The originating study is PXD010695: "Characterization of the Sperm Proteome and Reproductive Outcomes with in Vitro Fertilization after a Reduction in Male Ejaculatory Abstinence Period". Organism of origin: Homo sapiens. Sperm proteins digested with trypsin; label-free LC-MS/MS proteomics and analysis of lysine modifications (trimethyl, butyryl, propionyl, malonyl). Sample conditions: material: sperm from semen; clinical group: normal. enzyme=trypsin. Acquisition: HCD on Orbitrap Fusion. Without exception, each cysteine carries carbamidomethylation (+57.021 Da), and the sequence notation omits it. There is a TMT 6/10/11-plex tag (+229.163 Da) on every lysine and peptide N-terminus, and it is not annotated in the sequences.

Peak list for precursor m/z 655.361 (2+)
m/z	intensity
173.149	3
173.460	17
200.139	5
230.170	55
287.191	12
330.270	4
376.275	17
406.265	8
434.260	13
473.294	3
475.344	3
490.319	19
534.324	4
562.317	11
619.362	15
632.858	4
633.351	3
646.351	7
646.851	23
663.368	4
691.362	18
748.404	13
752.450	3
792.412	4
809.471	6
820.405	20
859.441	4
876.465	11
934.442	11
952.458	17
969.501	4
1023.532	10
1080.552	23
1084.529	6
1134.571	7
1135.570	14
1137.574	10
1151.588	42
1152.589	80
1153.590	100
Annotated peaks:
- y1+, 376.275
- y2+, 490.319
- y3+, 619.362
- y4+, 748.404
- y5+, 876.465
- y6+, 1023.532
- b1+, 287.191
- b2+, 434.260
- b3+, 562.317
- b4+, 691.362
- b5+, 820.405
- b6+, 934.442
- y2-NH3+, 473.294
- y5-NH3+, 859.441
- a2+, 406.265
- a3+, 534.324
- a4+, 663.368
- a5+, 792.412
- p-H2O++, 646.351
- p-NH3++, 646.851
- intact tag, 230.170
Peptide matches:
1. GFQEENK (prob. 99%)
Modifications: only the fixed ones | Chemical formula: C52[13C]8H94N12[15N]2O18 | Intensity explained: 45% | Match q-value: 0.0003 | Protein's organism: Homo sapiens | Order taken from the database: none